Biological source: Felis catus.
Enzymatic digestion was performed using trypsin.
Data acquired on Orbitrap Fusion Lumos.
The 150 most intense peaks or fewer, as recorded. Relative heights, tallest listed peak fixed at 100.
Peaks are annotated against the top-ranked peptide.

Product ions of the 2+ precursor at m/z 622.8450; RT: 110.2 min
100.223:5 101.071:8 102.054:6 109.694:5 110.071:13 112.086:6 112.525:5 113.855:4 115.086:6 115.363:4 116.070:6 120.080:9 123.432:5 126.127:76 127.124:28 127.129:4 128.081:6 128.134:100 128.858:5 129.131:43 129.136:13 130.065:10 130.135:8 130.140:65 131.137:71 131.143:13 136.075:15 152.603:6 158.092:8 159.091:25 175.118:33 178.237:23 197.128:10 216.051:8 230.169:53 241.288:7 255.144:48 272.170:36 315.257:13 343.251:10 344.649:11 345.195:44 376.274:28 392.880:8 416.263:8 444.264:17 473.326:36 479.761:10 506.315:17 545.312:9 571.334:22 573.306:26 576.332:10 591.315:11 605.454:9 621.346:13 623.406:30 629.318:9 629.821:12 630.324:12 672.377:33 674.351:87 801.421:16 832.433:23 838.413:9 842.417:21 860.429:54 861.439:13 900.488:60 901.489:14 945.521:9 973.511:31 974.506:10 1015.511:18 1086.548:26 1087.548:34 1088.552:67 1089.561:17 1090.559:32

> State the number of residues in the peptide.
Residues: 8.

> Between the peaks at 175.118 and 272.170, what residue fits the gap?
Subtraction gives 97.052, which matches the residue mass of proline (P) (97.053).

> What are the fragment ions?
102.05 (immonium E) | 112.09 (immonium R-NH3) | 126.13 (tag reporter) | 127.12 (tag reporter) | 127.13 (tag reporter) | 128.13 (tag reporter) | 129.13 (tag reporter) | 129.14 (tag reporter) | 130.14 (tag reporter) | 130.14 (tag reporter) | 131.14 (tag reporter) | 131.14 (tag reporter) | 158.09 (y1-NH3) | 159.09 (immonium W) | 175.12 (y1) | 230.17 (tag ion) | 255.14 (y2-NH3) | 272.17 (y2) | 345.20 (b1) | 444.26 (b2) | 545.31 (a3) | 571.33 (y4) | 573.31 (b3) | 672.38 (y5) | 674.35 (b4) | 801.42 (y6) | 832.43 (a5) | 842.42 (b5-H2O) | 860.43 (b5) | 861.44 (b5 iso1) | 900.49 (y7) | 901.49 (y7 iso1) | 945.52 (a6) | 973.51 (b6) | 974.51 (b6 iso1)

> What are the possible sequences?
[TMT6plex]-DVETWLPR (confident)

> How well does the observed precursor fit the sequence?
A theoretical m/z of 622.8455 puts the error at -0.7 ppm.